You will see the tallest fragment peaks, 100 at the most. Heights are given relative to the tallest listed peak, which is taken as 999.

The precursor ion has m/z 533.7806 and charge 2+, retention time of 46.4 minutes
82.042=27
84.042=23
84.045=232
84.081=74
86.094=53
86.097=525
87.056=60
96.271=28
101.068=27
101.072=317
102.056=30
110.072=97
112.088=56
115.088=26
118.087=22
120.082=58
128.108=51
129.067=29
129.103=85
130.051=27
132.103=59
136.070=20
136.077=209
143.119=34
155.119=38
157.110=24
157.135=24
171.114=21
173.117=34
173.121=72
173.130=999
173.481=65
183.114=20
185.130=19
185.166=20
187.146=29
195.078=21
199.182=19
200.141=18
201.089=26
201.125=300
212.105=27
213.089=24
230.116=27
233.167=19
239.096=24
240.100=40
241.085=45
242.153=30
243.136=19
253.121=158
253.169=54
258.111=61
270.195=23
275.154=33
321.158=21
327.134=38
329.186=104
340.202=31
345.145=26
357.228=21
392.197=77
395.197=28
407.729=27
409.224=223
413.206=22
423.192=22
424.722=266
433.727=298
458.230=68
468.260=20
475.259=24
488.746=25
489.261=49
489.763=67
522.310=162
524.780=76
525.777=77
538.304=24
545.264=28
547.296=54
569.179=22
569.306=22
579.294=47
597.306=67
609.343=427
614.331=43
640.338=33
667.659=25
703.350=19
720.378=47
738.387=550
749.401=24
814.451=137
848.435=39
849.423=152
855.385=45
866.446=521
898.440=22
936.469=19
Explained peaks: 84.05 is E-H2O immonium; 86.10 is L/I immonium; 101.07 is Q immonium; 102.06 is E immonium; 112.09 is R-NH3 immonium; 136.08 is Y immonium; 173.13 is a2; 183.11 is b2-H2O; 201.13 is b2; 230.12 is QE-CO internal; 240.10 is QE-H2O internal; 242.15 is LQ internal; 253.12 is y2; 258.11 is QE internal; 270.20 is IR internal; 327.13 is QES-H2O internal; 329.19 is b3; 345.15 is QES internal; 357.23 is SIR internal; 392.20 is y3-NH3; 407.73 is b7++; 409.22 is y3; 424.72 is y7-H2O++; 433.73 is y7++; 458.23 is b4; 489.26 is b8++; 522.31 is y4; 524.78 is precursor-H2O++; 545.26 is b5; 609.34 is y5; 640.34 is b6-H2O; 720.38 is y6-H2O; 738.39 is y6; 814.45 is b7; 848.44 is y7-H2O; 849.42 is y7-NH3; 866.45 is y7
Peptide call: SLQESIRYA (99%)
Calculated monoisotopic mass: 1065.5455 Da
Mass error: +1.1 ppm
Intensity explained: 74%
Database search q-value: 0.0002
Measured neutral mass: 1065.547 Da
Residues the ladder does not order: S1-L2

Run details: The sample was sourced from Homo sapiens. Sample conditions: run type: fraction series; strain: SK-N-MC expressing HLA-A*02:01; material: cells; health: Ewing sarcoma; treatment: interferon gamma; dose: 100 IU/mL; time: 24 h; extract: HLA class I peptides (bb7.2 immunoprecipitation); fraction: 6. Measurement was carried out with no protease digestion. MS/MS on Orbitrap Fusion, fragmentation by HCD.